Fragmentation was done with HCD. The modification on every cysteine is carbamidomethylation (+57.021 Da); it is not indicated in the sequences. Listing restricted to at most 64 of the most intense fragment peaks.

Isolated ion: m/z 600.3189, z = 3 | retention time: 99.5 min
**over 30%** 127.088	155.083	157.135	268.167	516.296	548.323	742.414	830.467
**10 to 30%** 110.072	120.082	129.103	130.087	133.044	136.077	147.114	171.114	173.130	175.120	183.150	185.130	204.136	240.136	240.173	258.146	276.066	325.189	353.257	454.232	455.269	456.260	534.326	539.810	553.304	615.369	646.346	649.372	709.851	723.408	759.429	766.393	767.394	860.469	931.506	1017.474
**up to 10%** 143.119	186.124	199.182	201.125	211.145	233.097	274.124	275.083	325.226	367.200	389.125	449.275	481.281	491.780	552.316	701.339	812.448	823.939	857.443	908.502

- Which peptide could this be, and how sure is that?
  GPLLCNNVAHGIVSYGK (prob. 99%)

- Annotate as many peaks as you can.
  y1 at 147.114, y2 at 204.136, y3 at 367.200, y4 at 454.232, y5 at 553.304, y7 at 723.408, y8 at 860.469, y9 at 931.506, y13^2+ at 709.851, y14^2+ at 766.393, b2 at 155.083, b3 at 268.167, y1-18 at 129.103, y1-17 at 130.087, y2-18 at 186.124, y13-17^2+ at 701.339, a2 at 127.088, a3 at 240.173, int(CNN) at 389.125, immonium H at 110.072, immonium C(cam) at 133.044, immonium Y at 136.077

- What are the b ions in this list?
  b2 and b3.

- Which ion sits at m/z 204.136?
  The signal at m/z 204.136 corresponds to y2, namely the last 2 residues (GK), charge 1+.

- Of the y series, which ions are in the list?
  y1, y2, y3, y4, y5, y7, y8, y9, y13 and y14.

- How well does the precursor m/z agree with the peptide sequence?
  m/z calculated: 600.3138. Resulting error: +8.5 ppm.